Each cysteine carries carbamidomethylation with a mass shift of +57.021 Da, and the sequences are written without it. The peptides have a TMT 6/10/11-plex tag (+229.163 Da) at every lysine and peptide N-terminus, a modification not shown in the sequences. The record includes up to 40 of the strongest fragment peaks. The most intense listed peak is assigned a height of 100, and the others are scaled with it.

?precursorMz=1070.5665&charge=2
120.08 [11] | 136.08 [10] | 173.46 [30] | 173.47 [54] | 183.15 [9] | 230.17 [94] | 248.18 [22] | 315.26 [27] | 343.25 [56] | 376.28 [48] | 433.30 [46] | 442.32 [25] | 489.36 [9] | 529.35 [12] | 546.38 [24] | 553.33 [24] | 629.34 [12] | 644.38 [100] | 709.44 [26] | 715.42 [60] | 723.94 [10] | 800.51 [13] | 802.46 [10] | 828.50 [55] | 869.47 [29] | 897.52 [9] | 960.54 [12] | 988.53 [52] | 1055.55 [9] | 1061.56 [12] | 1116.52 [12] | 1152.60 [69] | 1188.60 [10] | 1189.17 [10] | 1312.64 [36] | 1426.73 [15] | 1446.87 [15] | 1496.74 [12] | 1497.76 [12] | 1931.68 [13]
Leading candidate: IVSDAICPWCYLGK, 99%
PTMs: only the fixed ones; Molecular formula: C92[13C]8H156N20[15N]2O25S2; Matched intensity: 74%; Cleavages seen: 13 of 13; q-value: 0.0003; Measured neutral mass: 2139.118 Da; Order not fixed by the main ion series: none
Peak identities: 376.28 [y1 +K]; 433.30 [y2 +G]; 546.38 [y3 +L]; 709.44 [y4 +Y]; 869.47 [y5 +C]; 1055.55 [y6 +W]; 1152.60 [y7 +P]; 1312.64 [y8 +C]; 1496.74 [y10 +AI]; 343.25 [b1 +I]; 442.32 [b2 +V]; 529.35 [b3 +S]; 644.38 [b4 +D]; 715.42 [b5 +A]; 828.50 [b6 +I]; 988.53 [b7 +C]; 315.26 [a1]; 800.51 [a6]; 960.54 [a7]; 1061.56 [precursor-H2O^2]; 136.08 [imm Y]; 230.17 [whole tag]

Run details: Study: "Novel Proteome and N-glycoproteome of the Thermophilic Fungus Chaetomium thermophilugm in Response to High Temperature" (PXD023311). Organism(s): Thermochaetoides thermophila. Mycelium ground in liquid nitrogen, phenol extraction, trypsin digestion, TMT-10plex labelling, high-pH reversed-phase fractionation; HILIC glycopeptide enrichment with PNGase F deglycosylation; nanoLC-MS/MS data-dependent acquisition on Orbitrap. Conditions of this sample: strain: CGMCC 3.17990; material: mycelium; medium: CCM medium; time: 3 days growth; temperature: 30, 50 and 55 °C mixed in one TMT set; fraction: 4. The proteins had been digested by trypsin. Measured on Q Exactive Plus (HCD).